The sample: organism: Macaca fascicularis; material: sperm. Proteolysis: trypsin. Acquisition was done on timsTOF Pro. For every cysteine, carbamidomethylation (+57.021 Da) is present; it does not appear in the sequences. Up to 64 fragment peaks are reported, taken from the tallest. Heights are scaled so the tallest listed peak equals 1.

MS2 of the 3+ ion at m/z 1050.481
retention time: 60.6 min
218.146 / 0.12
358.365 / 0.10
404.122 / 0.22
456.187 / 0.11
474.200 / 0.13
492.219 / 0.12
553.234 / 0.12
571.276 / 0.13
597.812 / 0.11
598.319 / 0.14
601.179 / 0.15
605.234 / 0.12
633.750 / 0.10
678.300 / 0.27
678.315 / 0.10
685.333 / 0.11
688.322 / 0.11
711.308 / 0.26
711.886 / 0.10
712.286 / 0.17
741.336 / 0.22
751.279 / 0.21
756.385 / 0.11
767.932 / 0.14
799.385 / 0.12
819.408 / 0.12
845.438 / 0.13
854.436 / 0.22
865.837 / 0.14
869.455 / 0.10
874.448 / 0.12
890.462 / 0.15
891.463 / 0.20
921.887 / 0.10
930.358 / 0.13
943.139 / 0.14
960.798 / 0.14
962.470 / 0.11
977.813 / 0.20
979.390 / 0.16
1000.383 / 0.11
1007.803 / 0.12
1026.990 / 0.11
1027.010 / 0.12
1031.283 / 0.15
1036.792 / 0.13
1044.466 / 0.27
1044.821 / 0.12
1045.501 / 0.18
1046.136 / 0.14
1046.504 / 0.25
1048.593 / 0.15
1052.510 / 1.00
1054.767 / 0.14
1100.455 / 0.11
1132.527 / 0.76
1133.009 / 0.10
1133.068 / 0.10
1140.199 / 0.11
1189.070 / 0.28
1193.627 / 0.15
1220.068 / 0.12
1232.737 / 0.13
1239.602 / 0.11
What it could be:
  (+43.01)-SHSENLCQVDCQDLLNPNLLAGIHCAK: 0.30
Peak assignments: 218.146 = y(2) | 685.333 = y(6) | 756.385 = y(7) | 869.455 = y(8) | 1193.627 = y(11) | 1220.068 = y(21)++ | 711.308 = b(6) | 751.279 = b(12)++ | 921.887 = b(15)++ | 1044.466 = p-H2O+++ | 1044.821 = p-NH3+++